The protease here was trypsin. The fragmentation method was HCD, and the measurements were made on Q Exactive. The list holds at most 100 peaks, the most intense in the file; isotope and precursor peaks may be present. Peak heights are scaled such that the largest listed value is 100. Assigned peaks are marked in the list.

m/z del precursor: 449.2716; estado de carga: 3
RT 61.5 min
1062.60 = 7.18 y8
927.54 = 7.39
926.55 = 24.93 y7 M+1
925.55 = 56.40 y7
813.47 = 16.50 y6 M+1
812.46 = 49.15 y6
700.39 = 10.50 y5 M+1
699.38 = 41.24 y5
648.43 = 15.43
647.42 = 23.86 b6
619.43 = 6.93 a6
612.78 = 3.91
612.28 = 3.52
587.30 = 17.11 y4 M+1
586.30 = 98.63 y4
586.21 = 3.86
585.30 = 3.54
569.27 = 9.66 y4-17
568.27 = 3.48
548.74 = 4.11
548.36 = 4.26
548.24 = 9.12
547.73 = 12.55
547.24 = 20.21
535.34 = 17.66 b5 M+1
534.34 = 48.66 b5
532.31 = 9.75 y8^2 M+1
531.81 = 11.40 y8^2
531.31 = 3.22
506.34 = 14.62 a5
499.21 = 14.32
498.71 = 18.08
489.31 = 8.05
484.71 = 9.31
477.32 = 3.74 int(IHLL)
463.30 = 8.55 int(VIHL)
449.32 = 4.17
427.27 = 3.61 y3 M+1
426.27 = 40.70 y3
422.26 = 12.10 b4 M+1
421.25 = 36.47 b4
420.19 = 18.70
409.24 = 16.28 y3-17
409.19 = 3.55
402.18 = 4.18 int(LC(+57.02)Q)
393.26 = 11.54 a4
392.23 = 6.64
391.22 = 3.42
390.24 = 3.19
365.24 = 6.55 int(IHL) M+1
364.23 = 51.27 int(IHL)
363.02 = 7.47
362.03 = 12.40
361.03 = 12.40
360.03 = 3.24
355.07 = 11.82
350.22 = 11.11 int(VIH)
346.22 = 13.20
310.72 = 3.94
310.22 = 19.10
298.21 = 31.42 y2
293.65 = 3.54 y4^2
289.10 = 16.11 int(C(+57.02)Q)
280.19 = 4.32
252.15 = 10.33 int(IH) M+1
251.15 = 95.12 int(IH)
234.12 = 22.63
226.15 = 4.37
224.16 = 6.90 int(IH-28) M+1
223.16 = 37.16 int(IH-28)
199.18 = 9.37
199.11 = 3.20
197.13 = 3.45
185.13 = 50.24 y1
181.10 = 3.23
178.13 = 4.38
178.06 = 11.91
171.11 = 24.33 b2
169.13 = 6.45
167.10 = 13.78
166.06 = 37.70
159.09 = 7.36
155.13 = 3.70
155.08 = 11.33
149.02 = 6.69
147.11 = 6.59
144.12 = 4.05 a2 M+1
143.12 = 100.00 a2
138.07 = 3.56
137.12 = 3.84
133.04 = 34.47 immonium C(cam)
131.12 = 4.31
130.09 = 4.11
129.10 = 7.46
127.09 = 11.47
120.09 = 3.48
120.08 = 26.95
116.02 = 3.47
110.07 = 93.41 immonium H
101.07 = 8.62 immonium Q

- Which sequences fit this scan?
  AVIHLLLC(+57.02)QLR(+10.01) (99%)

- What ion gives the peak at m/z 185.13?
  The signal at m/z 185.13 corresponds to y1, namely the last residue (R), charge 1+.

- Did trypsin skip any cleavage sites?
  None present.

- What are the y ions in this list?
  y1, y2, y3, y4, y5, y6, y7 and y8.